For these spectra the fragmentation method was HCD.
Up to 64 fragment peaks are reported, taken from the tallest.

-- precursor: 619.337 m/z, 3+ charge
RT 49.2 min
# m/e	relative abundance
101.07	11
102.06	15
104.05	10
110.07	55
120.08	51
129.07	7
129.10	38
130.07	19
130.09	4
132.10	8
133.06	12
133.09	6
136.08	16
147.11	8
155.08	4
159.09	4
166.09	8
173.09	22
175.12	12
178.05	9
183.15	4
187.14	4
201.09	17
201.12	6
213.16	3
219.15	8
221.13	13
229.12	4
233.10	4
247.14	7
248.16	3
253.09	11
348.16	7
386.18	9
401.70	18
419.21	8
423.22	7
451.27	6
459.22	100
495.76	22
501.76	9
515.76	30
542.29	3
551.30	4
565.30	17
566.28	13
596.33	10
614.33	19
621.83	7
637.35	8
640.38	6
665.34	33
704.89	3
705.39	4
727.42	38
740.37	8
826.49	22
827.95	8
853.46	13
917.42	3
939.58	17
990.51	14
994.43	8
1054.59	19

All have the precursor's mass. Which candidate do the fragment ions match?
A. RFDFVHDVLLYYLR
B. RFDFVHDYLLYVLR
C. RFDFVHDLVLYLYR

Answer C: RFDFVHDLVLYLYR.

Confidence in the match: very high, 99%
Peaks accounted for: 459.22 b7 2+, 110.07 imm H, 120.08 imm F, 727.42 y5, 665.34 b5, 515.76 b8 2+, 826.49 y6, 1054.59 y8, 614.33 y4, 401.70 b6 2+, 939.58 y7, 565.30 b9 2+, 136.08 imm Y, 566.28 b4, 175.12 y1, 253.09 internal HD, 596.33 y9 2+, 419.21 b3, 219.15 internal FV-CO, 637.35 y10-NH3 2+, 621.83 b10 2+, 247.14 internal FV, 451.27 y3, 201.12 internal DL-CO, 229.12 internal DL, 917.42 b7, 213.16 internal LV